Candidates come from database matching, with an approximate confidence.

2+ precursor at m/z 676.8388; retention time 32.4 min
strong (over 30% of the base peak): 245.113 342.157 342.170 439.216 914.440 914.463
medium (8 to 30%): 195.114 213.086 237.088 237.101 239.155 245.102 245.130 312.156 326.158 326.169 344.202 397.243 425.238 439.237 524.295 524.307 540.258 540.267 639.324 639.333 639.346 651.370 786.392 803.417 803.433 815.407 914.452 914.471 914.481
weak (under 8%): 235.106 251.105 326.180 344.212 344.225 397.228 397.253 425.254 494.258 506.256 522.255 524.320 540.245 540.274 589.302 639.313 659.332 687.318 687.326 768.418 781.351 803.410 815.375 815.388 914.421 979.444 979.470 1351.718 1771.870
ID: VPDLVDFQPPPE
Reliability: 0.99
Monoisotopic mass: 1351.6660 Da | Precursor mass error: -2.2 ppm | Explained intensity: 40% | Cleavages seen: 8 of 11 | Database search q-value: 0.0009 | Measured neutral mass: 1351.663 Da | Order not fixed by the main ion series: V1-D3, P11-E12
Fragment ions: 245.113: y_2 | 312.156: b_3 | 326.169: PDL internal | 342.170: y_3 | 397.243: a_4 | 425.238: b_4 | 439.216: y_4 | 524.307: b_5 | 540.267: PDLVD internal | 639.333: b_6 | 786.392: b_7 | 914.463: b_8

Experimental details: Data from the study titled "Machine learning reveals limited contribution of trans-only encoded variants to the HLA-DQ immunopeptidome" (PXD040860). Sample organism: Homo sapiens. Sample conditions: run type: fraction series; strain: IHW09084; material: HLA-homozygous B lymphoblastoid cells; medium: RPMI with 15% fetal bovine serum and sodium pyruvate; extract: HLA-DQ-bound peptides (SPVL3 antibody affinity eluate); fraction: RP-HPLC fraction 23. The samples were not digested with a protease. MS instrument: TripleTOF 5600.